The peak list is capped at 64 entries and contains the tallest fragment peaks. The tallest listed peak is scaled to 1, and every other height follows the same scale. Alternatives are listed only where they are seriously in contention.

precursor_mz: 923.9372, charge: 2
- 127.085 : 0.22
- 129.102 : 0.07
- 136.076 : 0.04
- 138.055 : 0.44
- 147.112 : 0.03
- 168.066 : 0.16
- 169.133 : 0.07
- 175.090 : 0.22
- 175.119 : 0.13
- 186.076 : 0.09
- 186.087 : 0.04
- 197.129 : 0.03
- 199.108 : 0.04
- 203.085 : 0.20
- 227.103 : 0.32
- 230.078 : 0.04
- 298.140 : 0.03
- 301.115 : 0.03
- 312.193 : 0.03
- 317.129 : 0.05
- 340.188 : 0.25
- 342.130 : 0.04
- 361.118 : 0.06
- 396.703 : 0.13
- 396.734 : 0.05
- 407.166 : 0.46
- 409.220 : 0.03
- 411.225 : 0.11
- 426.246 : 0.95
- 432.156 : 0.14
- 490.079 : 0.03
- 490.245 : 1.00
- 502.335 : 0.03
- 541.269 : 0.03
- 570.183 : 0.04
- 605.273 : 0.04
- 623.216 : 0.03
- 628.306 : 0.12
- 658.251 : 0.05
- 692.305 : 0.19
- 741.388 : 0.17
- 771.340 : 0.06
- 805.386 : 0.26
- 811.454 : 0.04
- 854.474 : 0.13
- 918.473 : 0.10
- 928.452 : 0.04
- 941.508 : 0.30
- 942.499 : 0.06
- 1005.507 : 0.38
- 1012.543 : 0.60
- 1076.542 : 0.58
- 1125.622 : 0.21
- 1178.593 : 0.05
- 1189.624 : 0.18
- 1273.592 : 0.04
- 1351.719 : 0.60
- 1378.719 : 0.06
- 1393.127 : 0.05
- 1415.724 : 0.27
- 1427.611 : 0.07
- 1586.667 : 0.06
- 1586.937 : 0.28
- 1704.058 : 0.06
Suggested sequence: AMNDPEIASILSDPAM[Oxidation]R, probability 99%
Modified residues: oxidation on M16; Error: -0.1 ppm; Matched intensity: 69%; Bonds covered: 12 of 16; Species: Schistosoma mansoni; Measured neutral mass: 1845.860 Da
Fragment assignments: 490.245 = y4, 426.246 = y4-CH4SO, 1351.719 = y13-CH4SO, 1012.543 = y10-CH4SO, 1076.542 = y10, 1005.507 = y9, 941.508 = y9-CH4SO, 1415.724 = y13, 805.386 = y7, 340.188 = int(PEI), 175.090 = a2, 1125.622 = y11-CH4SO, 203.085 = b2, 692.305 = y6, 1189.624 = y11, 741.388 = y7-CH4SO, 432.156 = b4, 175.119 = y1, 854.474 = y8-CH4SO, 628.306 = y6-CH4SO, 411.225 = int(PEIA), 918.473 = y8, 771.340 = b7, 361.118 = int(MND), 317.129 = b3, 658.251 = b6, 342.130 = int(DPE), 605.273 = y5

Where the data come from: Sample species: Schistosoma mansoni. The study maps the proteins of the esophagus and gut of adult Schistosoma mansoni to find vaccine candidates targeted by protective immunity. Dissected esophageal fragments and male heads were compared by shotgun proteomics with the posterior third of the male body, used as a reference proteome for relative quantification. Digest: trypsin.